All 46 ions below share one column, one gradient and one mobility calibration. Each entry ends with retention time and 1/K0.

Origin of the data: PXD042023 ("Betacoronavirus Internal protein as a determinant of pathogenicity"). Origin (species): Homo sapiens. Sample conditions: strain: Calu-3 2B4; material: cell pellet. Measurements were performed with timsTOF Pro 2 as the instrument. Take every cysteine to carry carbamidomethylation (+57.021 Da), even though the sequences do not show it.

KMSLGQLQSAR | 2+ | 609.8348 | 19.4 min | 0.947
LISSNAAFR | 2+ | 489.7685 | 22.0 min | 0.821
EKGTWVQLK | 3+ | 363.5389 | 19.9 min | 0.732
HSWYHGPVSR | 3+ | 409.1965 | 13.3 min | 0.739
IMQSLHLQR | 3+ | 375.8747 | 20.6 min | 0.754
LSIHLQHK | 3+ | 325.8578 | 12.2 min | 0.669
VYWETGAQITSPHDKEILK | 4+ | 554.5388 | 32.7 min | 0.840
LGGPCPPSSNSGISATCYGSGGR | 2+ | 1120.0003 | 27.5 min | 1.186
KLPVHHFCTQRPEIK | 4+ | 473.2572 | 15.6 min | 0.820
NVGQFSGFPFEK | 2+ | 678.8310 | 40.8 min | 0.978
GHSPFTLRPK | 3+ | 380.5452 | 14.2 min | 0.710
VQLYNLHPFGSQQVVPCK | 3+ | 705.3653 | 38.3 min | 0.907
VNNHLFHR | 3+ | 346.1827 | 8.4 min | 0.688
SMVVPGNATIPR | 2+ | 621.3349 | 30.5 min | 0.945
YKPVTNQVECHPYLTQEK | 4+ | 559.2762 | 21.5 min | 0.853
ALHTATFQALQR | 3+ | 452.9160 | 23.7 min | 0.805
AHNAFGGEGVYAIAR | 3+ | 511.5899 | 28.0 min | 0.859
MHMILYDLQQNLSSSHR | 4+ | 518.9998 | 38.9 min | 0.831
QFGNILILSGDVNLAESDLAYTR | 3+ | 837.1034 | 52.8 min | 1.081
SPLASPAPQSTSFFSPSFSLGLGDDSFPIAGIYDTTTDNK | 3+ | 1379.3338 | 56.3 min | 1.219
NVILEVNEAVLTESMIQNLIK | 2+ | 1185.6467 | 57.5 min | 1.297
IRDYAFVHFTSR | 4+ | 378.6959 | 28.0 min | 0.758
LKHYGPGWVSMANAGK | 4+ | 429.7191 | 23.5 min | 0.790
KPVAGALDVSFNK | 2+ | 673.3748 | 27.3 min | 0.959
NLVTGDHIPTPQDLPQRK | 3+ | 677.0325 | 30.2 min | 0.896
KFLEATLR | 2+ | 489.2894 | 21.7 min | 0.852
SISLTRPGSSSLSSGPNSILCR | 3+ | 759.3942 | 36.2 min | 0.947
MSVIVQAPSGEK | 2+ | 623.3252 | 26.5 min | 0.924
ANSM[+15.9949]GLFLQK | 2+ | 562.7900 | 25.6 min | 0.891
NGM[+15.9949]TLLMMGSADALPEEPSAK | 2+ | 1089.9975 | 45.5 min | 1.222
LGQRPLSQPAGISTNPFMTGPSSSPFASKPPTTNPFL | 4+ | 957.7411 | 48.3 min | 1.085
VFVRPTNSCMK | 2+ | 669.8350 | 15.9 min | 0.982
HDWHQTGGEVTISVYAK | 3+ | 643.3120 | 27.4 min | 0.936
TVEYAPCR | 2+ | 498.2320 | 14.9 min | 0.810
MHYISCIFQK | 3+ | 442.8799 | 30.7 min | 0.730
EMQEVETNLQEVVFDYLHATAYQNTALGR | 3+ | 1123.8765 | 54.5 min | 1.133
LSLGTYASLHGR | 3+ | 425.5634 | 27.7 min | 0.779
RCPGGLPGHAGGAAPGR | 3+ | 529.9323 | 11.7 min | 0.846
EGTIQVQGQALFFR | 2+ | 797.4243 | 42.0 min | 1.059
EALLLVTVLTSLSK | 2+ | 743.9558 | 57.2 min | 1.019
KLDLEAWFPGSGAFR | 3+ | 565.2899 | 47.2 min | 0.877
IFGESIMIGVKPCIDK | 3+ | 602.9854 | 41.2 min | 0.913
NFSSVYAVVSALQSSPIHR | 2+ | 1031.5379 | 47.3 min | 1.351
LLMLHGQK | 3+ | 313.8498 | 16.8 min | 0.710
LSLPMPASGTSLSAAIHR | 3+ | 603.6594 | 40.6 min | 0.940
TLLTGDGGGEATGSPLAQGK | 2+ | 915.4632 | 31.7 min | 1.110